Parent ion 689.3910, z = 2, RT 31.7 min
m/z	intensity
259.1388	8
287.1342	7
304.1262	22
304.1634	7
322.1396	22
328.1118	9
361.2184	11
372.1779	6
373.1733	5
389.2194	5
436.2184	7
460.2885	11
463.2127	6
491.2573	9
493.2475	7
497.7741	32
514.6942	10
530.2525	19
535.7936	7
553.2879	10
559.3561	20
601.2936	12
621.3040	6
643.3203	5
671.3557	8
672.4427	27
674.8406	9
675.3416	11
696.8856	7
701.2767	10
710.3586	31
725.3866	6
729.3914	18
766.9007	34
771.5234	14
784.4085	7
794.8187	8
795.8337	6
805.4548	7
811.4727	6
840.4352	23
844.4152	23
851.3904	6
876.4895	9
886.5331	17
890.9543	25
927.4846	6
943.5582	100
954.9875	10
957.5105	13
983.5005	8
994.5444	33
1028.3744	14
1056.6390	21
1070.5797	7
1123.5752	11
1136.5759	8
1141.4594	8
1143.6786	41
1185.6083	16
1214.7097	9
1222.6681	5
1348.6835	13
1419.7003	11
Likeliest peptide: YASIGDVIVVSVR [99%]
PTMs: none
Protein's organism: Myxococcus xanthus
Precursor neutral mass: 1376.767 Da
Residues whose order the peaks leave open: D6-V7, S11-R13
Interpreted peaks:
304.1262 → b3-H2O
322.1396 → b3
361.2184 → y3
373.1733 → internal SIGD
460.2885 → y4
559.3561 → y5
672.4427 → y6
886.5331 → y8
943.5582 → y9
1056.6390 → y10
1143.6786 → y11
1214.7097 → y12
Likely co-fragmented peptide: TGGATFLAYDLIDKAPEER, charge 3, m/z 689.68; its peaks: b4 287.1342, y2 304.1634, y5 601.2936, y6 729.3914, y7 844.4152, y9 1070.5797, y10 1185.6083

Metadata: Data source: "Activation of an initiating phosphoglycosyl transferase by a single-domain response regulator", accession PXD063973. Origin (species): Myxococcus xanthus DK 1622. Sample conditions: strain: DK1622 background; material: cells. The digest was prepared with trypsin. MS instrument: Orbitrap Exploris 480 | fragmentation: HCD.